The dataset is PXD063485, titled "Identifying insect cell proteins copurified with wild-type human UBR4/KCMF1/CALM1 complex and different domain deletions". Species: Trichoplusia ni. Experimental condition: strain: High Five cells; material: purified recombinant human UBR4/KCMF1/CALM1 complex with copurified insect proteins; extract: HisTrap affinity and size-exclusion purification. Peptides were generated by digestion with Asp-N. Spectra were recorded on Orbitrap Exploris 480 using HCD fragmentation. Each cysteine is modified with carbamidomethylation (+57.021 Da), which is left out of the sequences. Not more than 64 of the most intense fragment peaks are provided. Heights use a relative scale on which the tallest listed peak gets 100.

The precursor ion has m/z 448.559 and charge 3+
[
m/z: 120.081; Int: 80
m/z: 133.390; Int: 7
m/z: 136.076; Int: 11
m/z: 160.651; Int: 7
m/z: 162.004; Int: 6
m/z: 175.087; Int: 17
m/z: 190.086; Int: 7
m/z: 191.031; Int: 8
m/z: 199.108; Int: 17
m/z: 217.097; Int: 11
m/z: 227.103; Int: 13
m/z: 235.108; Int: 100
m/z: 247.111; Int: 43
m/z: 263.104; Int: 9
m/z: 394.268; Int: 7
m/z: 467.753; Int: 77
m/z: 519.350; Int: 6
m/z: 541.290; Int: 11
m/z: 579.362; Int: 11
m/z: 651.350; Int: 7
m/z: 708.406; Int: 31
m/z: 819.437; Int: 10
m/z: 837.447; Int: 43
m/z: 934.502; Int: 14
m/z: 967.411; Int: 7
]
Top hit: DFFPEEYRIK (very high, 99%)
Molecular formula: C64H90N14O18
Theoretical neutral mass: 1342.6558 Da
Bonds covered: 5 of 9
Organism: Trichoplusia ni
Stretches of unproven order: D1-F2, Y7-K10
Interpreted peaks: [(235.108, "a2"), (120.081, "F immonium"), (467.753, "y7(2+)"), (837.447, "y6"), (708.406, "y5"), (199.108, "PE-CO internal"), (934.502, "y7"), (227.103, "PE internal"), (136.076, "Y immonium"), (541.290, "y8(2+)"), (579.362, "y4"), (819.437, "y6-H2O"), (263.104, "b2")]